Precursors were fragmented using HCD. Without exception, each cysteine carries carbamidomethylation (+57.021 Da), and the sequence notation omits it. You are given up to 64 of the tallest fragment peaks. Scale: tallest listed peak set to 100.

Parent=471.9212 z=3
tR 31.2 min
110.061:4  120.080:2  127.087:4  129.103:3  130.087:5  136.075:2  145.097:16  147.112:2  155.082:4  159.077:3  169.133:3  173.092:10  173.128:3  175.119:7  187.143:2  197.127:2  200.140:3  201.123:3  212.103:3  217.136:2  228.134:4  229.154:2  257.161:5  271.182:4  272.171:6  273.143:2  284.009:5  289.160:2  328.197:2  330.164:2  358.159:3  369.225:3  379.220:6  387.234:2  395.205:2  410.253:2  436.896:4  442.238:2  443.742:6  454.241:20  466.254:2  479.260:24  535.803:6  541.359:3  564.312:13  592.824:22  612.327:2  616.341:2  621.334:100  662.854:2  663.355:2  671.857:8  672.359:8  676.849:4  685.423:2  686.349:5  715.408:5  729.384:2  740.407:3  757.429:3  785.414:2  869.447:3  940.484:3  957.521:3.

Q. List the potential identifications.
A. ATGGGLAESELRPR
Chance of being right: 0.99

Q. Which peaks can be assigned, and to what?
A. a2 at 145.097, b2-H2O at 155.082, TG internal at 159.077, b2 at 173.092, y1 at 175.119, b3-H2O at 212.103, GGL internal at 228.134, y4 2+ at 271.182, y2 at 272.171, SEL internal at 330.164, y6 2+ at 379.220, y7 2+ at 443.742, y8 2+ at 479.260, y9 2+ at 535.803, y4 at 541.359, y10 2+ at 564.312, y11 2+ at 592.824, y12-H2O 2+ at 612.327, y12 2+ at 621.334, y13-H2O 2+ at 662.854, y13-H2O 2+ isotope at 663.355, y13 2+ at 671.857, y13 2+ isotope at 672.359, y6-NH3 at 740.407, y6 at 757.429, y7-NH3 at 869.447, y8-NH3 at 940.484, y8 at 957.521

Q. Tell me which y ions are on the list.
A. y1, y2, y4, y6, y7, y8, y9, y10, y11, y12 and y13.

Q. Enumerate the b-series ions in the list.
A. b2.

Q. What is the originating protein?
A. Protein O-mannosyl-transferase 2 (POMT2, Q9UKY4), residues 4 to 17.

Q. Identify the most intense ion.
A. The signal at m/z 621.334 corresponds to y12 2+, namely the last 12 residues (GGGLAESELRPR), charge 2+.